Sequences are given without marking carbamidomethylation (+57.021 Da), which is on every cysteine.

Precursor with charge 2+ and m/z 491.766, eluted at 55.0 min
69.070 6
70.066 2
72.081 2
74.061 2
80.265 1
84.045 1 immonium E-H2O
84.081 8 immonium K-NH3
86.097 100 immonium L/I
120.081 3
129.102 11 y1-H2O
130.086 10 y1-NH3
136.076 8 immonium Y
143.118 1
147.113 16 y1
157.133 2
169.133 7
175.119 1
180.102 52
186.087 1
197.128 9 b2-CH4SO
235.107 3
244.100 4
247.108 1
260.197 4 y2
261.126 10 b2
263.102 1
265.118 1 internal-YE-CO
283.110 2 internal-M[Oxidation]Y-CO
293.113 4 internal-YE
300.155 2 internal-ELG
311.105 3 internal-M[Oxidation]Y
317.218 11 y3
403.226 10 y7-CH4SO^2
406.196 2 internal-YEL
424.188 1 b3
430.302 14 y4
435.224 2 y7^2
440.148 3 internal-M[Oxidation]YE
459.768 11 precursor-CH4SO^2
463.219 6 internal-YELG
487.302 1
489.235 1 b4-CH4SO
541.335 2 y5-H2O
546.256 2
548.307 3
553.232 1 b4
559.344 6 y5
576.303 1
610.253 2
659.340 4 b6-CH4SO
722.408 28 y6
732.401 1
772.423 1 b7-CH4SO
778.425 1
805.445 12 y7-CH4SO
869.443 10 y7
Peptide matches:
* IM[Oxidation]YELGIK - 99%
Chemical formula: C45H75N9O13S; Monoisotopic mass: 981.5205 Da; Explained intensity: 75%; Source protein: Purine nucleoside phosphorylase (PBR_0312, D8E086); Taxon: Segatella baroniae

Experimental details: Biological source: Segatella baroniae B14. The sample: strain: B14; material: cells; medium: M2-B. The proteins underwent trypsin digestion. Acquired on Q Exactive HF with HCD.